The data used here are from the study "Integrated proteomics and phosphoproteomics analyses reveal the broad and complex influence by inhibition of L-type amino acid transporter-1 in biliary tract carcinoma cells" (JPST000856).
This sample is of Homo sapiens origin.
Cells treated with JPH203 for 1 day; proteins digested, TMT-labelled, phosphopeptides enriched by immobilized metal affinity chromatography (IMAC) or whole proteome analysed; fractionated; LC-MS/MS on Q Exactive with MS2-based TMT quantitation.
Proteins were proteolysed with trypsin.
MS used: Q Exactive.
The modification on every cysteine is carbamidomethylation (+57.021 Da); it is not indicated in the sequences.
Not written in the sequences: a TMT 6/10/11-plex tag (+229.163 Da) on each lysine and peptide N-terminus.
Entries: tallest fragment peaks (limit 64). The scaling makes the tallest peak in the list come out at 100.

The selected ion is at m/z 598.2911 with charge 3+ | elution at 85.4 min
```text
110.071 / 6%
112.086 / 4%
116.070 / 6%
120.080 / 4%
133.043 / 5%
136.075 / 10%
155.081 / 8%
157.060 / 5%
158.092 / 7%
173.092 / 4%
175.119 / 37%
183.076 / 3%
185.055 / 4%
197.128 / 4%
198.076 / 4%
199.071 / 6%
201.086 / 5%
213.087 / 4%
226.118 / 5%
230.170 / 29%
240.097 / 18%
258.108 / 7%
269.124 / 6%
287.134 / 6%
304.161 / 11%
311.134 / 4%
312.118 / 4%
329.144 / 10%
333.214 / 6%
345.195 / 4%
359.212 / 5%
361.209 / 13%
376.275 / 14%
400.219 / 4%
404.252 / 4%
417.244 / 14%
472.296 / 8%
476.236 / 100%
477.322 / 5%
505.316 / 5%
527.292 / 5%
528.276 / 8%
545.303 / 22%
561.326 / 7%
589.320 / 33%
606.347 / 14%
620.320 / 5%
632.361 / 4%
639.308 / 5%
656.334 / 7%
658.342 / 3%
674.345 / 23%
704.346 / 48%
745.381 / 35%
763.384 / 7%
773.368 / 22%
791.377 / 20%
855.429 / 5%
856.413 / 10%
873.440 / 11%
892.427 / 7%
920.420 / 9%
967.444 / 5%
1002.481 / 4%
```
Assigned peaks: Imm-R-NH3 (112.086), y1-NH3 (158.092), int(AE-CO) (173.092), y1 (175.119), int(AE-H2O) (183.076), int(AE) (201.086), cleaved tag (230.170), int(EQ-H2O) (240.097), int(EQ) (258.108), y2-NH3 (287.134), y2 (304.161), int(EQA-H2O) (311.134), int(EQA) (329.144), a1 (333.214), b1 (361.209), y3-NH3 (400.219), y3 (417.244), b2 (476.236), y4-H2O (527.292), y4-NH3 (528.276), y4 (545.303), a3 (561.326), b3 (589.320), y5-H2O (656.334), y5 (674.345), b4 (704.346), y6 (745.381), a5 (763.384), b5-H2O (773.368), b5 (791.377), y7-H2O (855.429), y7-NH3 (856.413), y7 (873.440), a6 (892.427), b6 (920.420), y8 (1002.481)
Leading candidate: MDLN(+0.98)SEQAEQLER
ID confidence: near certain, 99%
Runners-up: none close
Chemical formula: C70[13C]4H122N19[15N]O29S
Monoisotopic mass: 1791.8512 Da
Explained intensity: 78%
Backbone bonds with an ion: 12 of 12
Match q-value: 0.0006
Taxon: Homo sapiens
Precursor neutral mass: 1791.851 Da